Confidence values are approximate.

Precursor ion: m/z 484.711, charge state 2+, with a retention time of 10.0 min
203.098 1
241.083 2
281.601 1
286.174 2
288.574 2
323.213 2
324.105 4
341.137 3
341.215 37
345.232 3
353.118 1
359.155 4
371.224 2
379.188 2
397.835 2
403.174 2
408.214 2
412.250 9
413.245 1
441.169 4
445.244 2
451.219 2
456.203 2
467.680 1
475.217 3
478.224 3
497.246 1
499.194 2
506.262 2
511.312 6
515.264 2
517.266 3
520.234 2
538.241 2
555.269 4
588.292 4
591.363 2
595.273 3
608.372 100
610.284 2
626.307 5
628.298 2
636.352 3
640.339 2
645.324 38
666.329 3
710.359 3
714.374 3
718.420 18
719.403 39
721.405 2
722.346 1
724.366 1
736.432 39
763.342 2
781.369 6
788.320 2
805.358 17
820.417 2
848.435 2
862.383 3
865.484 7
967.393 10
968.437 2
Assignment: YC[+57.0215]GANLDR
Confidence: 85%
Modified residues: carbamidomethylation on C2
Matched intensity: 15%
Bonds covered: 3 of 7
From protein: Glutamate synthase [NADH] (PDIGIT_LOCUS4190, A0A9W4UBD5)
Organism: Periconia digitata
Order taken from the database: G3-A4, N5-R8
Peak labels: 324.105 [b2+], 517.266 [y4+], 628.298 [y6-NH3+], 645.324 [y6+], 788.320 [y7-NH3+], 805.358 [y7+]
Looks chimeric with: TEQPVAPPK, charge 2, m/z 483.76; its peaks: 359.155 [b3+], 608.372 [y6+], 736.432 [y7+], 820.417 [b8+]

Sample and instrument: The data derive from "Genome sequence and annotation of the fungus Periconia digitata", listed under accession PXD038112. The biological source of the sample is Periconia digitata. Sample conditions: strain: Y3 (CNCM I-4278); material: mycelium. Digestion enzyme: trypsin. Data acquired on timsTOF Pro.